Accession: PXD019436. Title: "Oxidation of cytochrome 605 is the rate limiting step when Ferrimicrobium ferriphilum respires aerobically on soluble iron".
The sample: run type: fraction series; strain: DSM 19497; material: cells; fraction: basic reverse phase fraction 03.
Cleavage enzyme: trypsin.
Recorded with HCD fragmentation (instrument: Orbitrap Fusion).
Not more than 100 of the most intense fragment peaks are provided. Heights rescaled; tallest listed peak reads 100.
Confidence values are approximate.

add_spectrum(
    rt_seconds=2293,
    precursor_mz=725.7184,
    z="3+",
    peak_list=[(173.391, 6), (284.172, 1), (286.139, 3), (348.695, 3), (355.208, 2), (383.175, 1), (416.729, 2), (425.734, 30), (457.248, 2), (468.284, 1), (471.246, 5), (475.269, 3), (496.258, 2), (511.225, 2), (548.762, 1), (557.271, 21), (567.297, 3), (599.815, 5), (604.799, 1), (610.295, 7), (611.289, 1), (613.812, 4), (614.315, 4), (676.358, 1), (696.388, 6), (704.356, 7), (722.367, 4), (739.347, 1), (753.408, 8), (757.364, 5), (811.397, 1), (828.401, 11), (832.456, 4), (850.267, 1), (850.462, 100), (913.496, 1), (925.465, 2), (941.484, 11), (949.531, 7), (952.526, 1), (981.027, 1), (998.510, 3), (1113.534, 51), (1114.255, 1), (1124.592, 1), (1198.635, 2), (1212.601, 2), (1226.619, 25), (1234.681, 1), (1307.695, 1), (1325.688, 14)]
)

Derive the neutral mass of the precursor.
(m/z − 1.00728) × 3 = 2174.133 Da.

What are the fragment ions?
y2 +HK 284.172; y3 +A 355.208; y6 +PML 696.388; y6^2+ 348.695; y7 +G 753.408; y8 +P 850.462; y8^2+ 425.734; y9 +V 949.531; y9^2+ 475.269; b5 511.225; b6 +V 610.295; b7 +F 757.364; b8 +A 828.401; b9 +I 941.484; b9^2+ 471.246; b10 +G 998.510; b11 +D 1113.534; b11^2+ 557.271; b12 +I 1226.619; b12^2+ 613.812; b13 +V 1325.688; b7-H2O 739.347; b11-NH3^2+ 548.762; a9 913.496; int. IGD 286.139; int. PGPM 383.175; int. PGPML 496.258; int. PGPMLA 567.297; b12^2+ iso1 614.315

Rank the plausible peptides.
TSNAHVFAIGDIVPGPMLAHK [99%]